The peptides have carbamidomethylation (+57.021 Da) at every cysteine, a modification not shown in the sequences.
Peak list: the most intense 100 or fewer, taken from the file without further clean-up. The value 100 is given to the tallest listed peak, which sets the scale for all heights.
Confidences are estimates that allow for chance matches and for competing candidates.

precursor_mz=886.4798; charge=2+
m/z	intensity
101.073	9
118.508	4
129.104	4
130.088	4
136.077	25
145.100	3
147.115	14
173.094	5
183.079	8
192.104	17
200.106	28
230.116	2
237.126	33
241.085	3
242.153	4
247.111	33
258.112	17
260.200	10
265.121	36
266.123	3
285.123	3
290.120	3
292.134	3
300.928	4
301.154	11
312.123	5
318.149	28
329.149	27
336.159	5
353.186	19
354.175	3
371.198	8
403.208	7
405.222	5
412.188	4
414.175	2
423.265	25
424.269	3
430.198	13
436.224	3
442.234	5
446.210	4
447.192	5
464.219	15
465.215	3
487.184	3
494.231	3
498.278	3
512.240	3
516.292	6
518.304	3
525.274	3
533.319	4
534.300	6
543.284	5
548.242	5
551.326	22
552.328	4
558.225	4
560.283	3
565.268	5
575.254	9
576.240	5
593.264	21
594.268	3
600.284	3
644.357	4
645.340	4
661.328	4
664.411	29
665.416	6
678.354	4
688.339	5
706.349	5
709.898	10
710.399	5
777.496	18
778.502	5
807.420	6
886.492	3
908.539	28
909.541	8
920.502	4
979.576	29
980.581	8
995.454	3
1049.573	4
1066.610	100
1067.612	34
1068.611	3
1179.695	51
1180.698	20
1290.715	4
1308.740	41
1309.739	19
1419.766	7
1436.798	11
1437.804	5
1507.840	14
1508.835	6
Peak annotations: y1 = 147.115; y2 = 260.200; y3 = 423.265; y4 = 551.326; y5 = 664.411; y6 = 777.496; y7 = 908.539; y8 = 979.576; y9 = 1066.610; y10 = 1179.695; y11 = 1308.740; y12 = 1436.798; y13 = 1507.840; b2 = 265.121; b3 = 336.159; b4 = 464.219; b5 = 593.264; b6 = 706.349; b9 = 995.454; y1-H2O = 129.104; y1-NH3 = 130.088; y4-NH3 = 534.300; y9-NH3 = 1049.573; y12-NH3 = 1419.766; y12-H2O 2+ = 709.898; b2-H2O = 247.111; b3-H2O = 318.149; b4-H2O = 446.210; b4-NH3 = 447.192; b5-H2O = 575.254; b5-NH3 = 576.240; b6-H2O = 688.339; a2 = 237.126; a4 = 436.224; a5 = 565.268; a6 = 678.354; TA-CO internal = 145.100; TA internal = 173.094; AQ internal = 200.106; QE-CO internal = 230.116; LQ internal = 242.153; QE internal = 258.112; SAM internal = 290.120; QY internal = 292.134; TAQ internal = 301.154; AQE internal = 329.149; QEI-H2O internal = 353.186; QEI internal = 371.198; ISAM internal = 403.208; TAQE internal = 430.198; AQEI internal = 442.234; ILQY internal = 518.304; imm. Q = 101.073; imm. Y = 136.077; b2 isotope = 266.123; y3 isotope = 424.269; y4 isotope = 552.328; b5 isotope = 594.268; y5 isotope = 665.416; y12-H2O 2+ isotope = 710.399; y6 isotope = 778.502; y7 isotope = 909.541; y8 isotope = 980.581; y9 isotope = 1067.612; y9 2nd isotope = 1068.611; y10 isotope = 1180.698; y11 isotope = 1309.739; y12 isotope = 1437.804; y13 isotope = 1508.835
Peptide call: YTAQEISAMILQYLK, firm
Modified residues: none
Monoisotopic mass: 1770.9226 Da
Mass error: +12.7 ppm
Explained intensity: 88%
Bonds covered: 13 of 14
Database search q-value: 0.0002
Source protein: Chaperone protein DnaK (dnaK, A0AAW9JWT8)
Location: 85-99
Residues the ladder does not order: Y1-T2

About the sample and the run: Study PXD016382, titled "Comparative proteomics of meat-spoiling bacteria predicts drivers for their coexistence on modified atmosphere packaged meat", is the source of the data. Protein digestion was performed with trypsin. Run on Q Exactive HF-X, fragmented with HCD.